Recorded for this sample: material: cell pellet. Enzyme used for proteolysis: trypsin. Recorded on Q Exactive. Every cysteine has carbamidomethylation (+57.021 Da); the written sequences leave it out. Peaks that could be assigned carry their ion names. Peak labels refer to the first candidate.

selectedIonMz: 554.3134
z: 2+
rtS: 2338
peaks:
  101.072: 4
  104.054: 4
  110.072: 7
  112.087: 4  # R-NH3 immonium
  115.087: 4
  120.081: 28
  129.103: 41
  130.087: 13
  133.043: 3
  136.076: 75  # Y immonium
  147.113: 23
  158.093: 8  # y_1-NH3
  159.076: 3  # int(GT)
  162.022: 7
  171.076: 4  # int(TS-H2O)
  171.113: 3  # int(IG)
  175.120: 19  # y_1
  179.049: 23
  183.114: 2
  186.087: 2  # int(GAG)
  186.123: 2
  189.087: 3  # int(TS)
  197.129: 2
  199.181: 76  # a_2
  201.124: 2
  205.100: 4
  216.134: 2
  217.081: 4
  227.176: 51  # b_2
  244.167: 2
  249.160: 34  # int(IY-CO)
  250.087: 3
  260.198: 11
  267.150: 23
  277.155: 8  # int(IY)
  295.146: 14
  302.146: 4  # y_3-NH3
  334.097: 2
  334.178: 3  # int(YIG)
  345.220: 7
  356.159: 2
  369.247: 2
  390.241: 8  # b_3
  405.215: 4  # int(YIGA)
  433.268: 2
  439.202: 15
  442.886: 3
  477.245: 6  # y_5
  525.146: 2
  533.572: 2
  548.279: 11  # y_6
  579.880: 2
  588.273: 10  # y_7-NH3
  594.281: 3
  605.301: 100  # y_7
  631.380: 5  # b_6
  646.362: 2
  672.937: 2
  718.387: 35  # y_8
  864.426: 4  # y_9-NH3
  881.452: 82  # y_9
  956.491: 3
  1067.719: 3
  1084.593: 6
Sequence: IIYIGAGTSGR
Chance of being right: 99%
Lower-ranked matches: none
Mods: none
Molecular formula: C49H82N14O15
Monoisotopic mass: 1106.6084 Da
Explained intensity: 66%
Bonds covered: 6 of 10
Protein match: N-acetylmuramic acid 6-phosphate etherase (yfeU, A0A0B7GWM3)
Protein positions: 66-76